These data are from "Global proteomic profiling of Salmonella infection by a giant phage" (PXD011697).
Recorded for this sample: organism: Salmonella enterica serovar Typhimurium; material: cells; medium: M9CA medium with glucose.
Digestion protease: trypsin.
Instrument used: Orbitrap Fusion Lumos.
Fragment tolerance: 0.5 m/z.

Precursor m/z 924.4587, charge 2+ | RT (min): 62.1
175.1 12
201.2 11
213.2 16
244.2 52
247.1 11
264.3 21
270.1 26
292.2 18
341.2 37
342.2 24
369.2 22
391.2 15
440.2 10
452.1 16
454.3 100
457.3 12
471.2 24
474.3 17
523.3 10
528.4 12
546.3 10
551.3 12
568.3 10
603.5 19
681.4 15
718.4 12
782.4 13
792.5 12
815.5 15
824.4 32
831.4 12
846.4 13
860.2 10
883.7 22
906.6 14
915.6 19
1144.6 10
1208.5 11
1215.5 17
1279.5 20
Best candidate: QYVTALNVIHYM[Oxidation]HDK (prob. 90%)
Mass error: -0.4 ppm; Explained intensity: 21%; Cleavages seen: 3 of 14; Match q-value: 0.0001
Peaks accounted for: y2-H2O = 244.2, a2 = 264.3, b2 = 292.2, b3 = 391.2, b4-H2O = 474.3, y4 or b5-NH3 = 546.3, y6 = 846.4, parent-H2O²⁺ = 915.6